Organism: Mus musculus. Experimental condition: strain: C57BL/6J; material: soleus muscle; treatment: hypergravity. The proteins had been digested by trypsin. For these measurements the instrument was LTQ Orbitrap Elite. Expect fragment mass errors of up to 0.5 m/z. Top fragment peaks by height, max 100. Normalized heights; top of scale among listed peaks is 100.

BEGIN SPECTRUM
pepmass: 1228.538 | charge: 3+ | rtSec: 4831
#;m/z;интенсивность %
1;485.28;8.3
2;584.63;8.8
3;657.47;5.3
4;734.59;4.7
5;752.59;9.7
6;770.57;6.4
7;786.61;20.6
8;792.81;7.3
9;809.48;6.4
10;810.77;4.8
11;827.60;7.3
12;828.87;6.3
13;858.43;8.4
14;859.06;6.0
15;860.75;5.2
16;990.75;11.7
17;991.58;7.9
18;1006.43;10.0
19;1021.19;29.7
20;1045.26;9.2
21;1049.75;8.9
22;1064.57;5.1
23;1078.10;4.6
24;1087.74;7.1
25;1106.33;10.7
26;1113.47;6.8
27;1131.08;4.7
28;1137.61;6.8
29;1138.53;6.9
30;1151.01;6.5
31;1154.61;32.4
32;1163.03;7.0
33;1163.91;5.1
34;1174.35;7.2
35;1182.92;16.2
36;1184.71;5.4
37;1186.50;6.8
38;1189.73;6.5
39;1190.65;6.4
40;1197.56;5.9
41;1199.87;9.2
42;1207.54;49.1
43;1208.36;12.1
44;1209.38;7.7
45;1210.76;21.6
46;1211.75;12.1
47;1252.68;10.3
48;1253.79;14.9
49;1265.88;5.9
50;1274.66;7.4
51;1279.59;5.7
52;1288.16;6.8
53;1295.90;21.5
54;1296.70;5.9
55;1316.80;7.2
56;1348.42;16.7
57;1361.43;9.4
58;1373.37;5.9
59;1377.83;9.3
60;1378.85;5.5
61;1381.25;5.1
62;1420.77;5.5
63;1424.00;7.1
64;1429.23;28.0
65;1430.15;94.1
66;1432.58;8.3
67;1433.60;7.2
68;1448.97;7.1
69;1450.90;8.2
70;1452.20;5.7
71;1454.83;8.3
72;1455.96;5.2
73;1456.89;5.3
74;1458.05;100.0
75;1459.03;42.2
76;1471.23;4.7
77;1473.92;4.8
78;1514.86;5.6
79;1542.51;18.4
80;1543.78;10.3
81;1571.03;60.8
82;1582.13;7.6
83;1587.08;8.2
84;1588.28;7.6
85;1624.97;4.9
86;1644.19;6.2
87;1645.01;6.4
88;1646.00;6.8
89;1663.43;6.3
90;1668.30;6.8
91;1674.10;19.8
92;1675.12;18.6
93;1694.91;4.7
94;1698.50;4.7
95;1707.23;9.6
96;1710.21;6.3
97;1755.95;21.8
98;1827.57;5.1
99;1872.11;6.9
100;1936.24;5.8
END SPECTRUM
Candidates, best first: no peptide assigned
Measured neutral mass: 3682.592 Da